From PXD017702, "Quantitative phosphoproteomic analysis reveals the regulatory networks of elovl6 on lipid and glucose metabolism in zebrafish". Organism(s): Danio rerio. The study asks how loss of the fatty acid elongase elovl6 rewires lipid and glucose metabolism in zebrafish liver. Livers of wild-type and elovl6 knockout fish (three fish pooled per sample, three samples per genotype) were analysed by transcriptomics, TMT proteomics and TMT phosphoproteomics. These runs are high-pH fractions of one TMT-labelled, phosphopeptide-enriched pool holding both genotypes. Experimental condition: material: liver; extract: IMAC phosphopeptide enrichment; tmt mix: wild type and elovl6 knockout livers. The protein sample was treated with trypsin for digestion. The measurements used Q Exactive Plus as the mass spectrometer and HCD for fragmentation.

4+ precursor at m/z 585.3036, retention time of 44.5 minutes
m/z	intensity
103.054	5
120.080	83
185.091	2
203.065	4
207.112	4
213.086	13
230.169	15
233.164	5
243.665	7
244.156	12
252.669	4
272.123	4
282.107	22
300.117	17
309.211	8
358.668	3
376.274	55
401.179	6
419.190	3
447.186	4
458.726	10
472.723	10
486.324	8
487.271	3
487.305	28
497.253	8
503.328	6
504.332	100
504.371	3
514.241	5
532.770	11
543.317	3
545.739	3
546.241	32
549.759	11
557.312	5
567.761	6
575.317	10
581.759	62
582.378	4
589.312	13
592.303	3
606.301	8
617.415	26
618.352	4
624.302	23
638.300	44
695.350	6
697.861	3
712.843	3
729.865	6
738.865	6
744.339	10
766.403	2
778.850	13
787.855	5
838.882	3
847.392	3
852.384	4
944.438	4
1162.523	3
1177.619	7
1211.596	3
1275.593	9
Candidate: [TMT6plex]-RYS[Phospho]EVM[Oxidation]ALPDSFIQK[TMT6plex] - 0.99
Modified residues: a TMT 6/10/11-plex tag on the N-terminus, phosphorylation on S3, oxidation on M6 and a TMT 6/10/11-plex tag on K15; Formula: C96[13C]8H167N22[15N]2O32PS; Precursor mass error: +0.3 ppm; Matched intensity: 81%; Cleavages seen: 10 of 14; Protein match: Pyruvate kinase (pklr, Q7SXK3); Residues whose order the peaks leave open: R1-S3, E4-V5, P9-D10
Matched peaks:
y1	376.274
y2	504.332
y2 2+	252.669
y3	617.415
y3 2+	309.211
b3 2+	358.668
b5	944.438
b5 2+	472.723
b6 2+	546.241
b7 2+	581.759
b8	1275.593
b8 2+	638.300
b10 2+	744.339
b11 2+	787.855
y2-H2O	486.324
y2-NH3	487.305
y2-NH3 2+	244.156
b3-H3PO4	618.352
b6-H3PO4 2+	497.253
b7-H3PO4 2+	532.770
b8-H3PO4	1177.619
b8-CH4SO	1211.596
b8-H3PO4 2+	589.312
b10-H3PO4 2+	695.350
b11-H3PO4 2+	738.865
b11-H2O 2+	778.850
b12-H2O 2+	852.384
int PD-CO	185.091
int DS	203.065
int PD	213.086
int PDS-H2O	282.107
int PDS	300.117
int EVM[Oxidation]A	447.186
Imm-F	120.080
intact tag	230.169